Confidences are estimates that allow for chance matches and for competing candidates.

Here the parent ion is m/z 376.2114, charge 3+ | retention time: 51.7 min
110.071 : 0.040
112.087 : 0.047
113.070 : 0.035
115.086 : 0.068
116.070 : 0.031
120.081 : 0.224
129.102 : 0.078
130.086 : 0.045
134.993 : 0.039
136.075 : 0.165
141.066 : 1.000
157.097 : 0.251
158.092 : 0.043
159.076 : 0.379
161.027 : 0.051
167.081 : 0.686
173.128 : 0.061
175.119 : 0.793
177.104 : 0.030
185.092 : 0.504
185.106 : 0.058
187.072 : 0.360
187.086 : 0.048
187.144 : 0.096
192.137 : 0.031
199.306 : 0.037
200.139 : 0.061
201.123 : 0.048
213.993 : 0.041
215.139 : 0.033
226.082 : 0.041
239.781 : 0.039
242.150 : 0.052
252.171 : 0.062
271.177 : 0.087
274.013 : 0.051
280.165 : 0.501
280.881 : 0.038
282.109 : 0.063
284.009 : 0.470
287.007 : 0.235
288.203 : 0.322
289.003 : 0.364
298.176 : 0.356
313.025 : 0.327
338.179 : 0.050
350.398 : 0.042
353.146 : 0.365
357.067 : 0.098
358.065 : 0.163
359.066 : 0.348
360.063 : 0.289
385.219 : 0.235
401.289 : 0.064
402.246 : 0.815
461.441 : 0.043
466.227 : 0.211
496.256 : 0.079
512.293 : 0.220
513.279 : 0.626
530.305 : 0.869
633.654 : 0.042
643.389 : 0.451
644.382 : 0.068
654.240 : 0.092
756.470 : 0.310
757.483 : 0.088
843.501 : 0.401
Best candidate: ADPSILQNLR (99%)
Modifications: none
Molecular formula: C48H83N15O16
Monoisotopic mass: 1125.6142 Da
Precursor mass error: -1.6 ppm
Bonds covered: 8 of 9
Precursor neutral mass: 1125.612 Da
Stretches of unproven order: A1-D2
What each peak is: [(112.09, "immonium R-NH3"), (157.10, "int(PS-CO)"), (158.09, "y1-NH3"), (159.08, "a2"), (167.08, "int(PS-H2O)"), (173.13, "int(SI-CO)"), (175.12, "y1"), (185.09, "int(PS)"), (187.07, "b2"), (201.12, "int(SI)"), (242.15, "int(LQ)"), (271.18, "y2-NH3"), (280.17, "int(PSI-H2O)"), (288.20, "y2"), (298.18, "int(PSI)"), (353.15, "b4-H2O"), (385.22, "y3-NH3"), (402.25, "y3"), (466.23, "b5-H2O"), (512.29, "y4-H2O"), (513.28, "y4-NH3"), (530.31, "y4"), (643.39, "y5"), (756.47, "y6"), (843.50, "y7")]

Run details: This one is from Homo sapiens. Protein cleavage by trypsin. Ion dissociation was performed by HCD.